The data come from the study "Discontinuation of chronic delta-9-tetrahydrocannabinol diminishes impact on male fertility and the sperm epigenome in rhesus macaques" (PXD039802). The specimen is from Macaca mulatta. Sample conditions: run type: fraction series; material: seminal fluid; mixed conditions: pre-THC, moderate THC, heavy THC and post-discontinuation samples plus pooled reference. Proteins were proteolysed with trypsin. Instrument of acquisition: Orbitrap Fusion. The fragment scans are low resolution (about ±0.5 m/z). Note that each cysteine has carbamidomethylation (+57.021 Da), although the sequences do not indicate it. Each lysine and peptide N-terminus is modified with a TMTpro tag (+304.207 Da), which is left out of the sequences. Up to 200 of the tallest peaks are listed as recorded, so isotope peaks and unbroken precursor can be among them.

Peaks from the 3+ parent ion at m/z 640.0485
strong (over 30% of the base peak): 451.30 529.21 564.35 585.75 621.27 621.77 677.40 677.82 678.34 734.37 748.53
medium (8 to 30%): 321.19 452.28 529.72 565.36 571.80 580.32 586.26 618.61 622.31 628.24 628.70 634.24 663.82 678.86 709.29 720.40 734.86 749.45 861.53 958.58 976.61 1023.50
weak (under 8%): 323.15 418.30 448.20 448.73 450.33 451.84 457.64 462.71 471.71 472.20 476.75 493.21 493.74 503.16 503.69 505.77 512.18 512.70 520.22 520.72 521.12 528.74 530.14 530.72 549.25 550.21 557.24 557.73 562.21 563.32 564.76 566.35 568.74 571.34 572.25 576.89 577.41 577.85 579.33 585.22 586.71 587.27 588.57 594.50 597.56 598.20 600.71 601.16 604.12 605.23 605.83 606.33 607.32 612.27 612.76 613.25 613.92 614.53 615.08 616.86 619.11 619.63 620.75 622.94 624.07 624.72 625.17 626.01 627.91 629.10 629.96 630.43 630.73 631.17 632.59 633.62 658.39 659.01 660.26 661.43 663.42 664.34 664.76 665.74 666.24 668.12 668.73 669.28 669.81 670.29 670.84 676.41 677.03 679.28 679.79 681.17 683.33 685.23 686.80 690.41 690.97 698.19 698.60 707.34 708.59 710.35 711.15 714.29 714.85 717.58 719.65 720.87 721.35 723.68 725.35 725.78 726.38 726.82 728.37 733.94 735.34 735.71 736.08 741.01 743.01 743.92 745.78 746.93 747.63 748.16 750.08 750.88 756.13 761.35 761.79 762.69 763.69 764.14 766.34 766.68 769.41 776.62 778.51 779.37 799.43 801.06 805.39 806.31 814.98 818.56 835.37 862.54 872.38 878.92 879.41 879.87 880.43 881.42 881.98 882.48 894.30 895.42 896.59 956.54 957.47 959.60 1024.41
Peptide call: ISEGNHDIALIK (confident)
Modifications: only the fixed ones
Calculated monoisotopic mass: 1917.1181 Da
Mass error: +2.9 ppm
Bond coverage: 7 of 11
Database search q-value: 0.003
Observed mass: 1917.124 Da
Fragment matches: y1 = 451.30, y2 = 564.35, y3 = 677.40, y4 = 748.53, y5 = 861.53, y6 = 976.61, b5 = 805.39, b7 2+ = 529.21, b8 2+ = 585.75, b9 2+ = 621.27, b10 2+ = 677.82, b11 2+ = 734.37, y6-H2O = 958.58, y4 13C = 749.45, b5 13C = 806.31, y5 13C = 862.54